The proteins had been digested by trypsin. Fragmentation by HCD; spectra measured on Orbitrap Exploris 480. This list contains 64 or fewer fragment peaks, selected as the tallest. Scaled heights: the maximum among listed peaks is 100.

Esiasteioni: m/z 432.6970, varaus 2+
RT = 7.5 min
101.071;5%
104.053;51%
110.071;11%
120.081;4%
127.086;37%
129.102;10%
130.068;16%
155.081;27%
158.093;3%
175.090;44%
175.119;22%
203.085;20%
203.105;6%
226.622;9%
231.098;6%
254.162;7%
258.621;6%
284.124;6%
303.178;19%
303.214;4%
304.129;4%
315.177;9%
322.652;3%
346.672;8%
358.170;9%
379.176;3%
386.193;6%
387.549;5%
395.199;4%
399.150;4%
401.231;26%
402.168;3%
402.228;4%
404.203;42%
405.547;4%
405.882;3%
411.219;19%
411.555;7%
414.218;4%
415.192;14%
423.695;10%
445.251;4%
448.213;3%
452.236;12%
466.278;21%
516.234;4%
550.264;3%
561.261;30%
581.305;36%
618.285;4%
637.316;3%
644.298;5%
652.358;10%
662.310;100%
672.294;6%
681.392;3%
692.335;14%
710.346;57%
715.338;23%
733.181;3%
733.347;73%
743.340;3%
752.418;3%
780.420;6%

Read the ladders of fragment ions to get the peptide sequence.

The uncharged mass of the precursor at m/z 432.6970 (2+) is 863.379 Da.

Reading the y ions from the C-terminus, with water plus a proton (19.018) as the start:
y1 175.119: +156.101 = R
y 303.178: +128.059 = possibly Q, or A + G (order not shown)
y 561.261: +258.083 = a mass that would fit E + E
y 662.310: +101.049 = T
y 733.347: +71.037 = A
Remaining mass between the last y ion and MH+: 131.04 = M

b-ion ladder, read starting at the N-terminus, from a single proton (1.007):
b2 203.085: +202.078 = possibly A + M, or C + V, or D + S, or T + T (order not shown)
b3 304.129: +101.044 = T

Combined: MAT[258.083 Da][128.059 Da]R. These steps give only the mass of each gap.

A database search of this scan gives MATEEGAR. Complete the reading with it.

- EE: calculated 258.085, observed 258.083
- GA: calculated 128.059, observed 128.059
Total: 863.381 Da calculated, 863.379 Da from the precursor.

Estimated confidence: high, 99%
Peak labels: imm. M 104.053; y1-17 158.093; a2 175.090; y1 175.119; b2 203.085; int(TE-28) 203.105; int(TE) 231.098; y3 303.178; b3 304.129; y6-18^2 322.652; y7-18^2 358.170; y4-17 415.192; prec-18^2 423.695; y5 561.261; y6-18 644.298; y6 662.310; y7-18 715.338; y7 733.347
Probable co-eluting peptide: GPEDYKR (2+, m/z 432.71): b2 155.081; b3 284.124; y2 303.214; b4 399.150; y3 466.278; y4 581.305; y5 710.346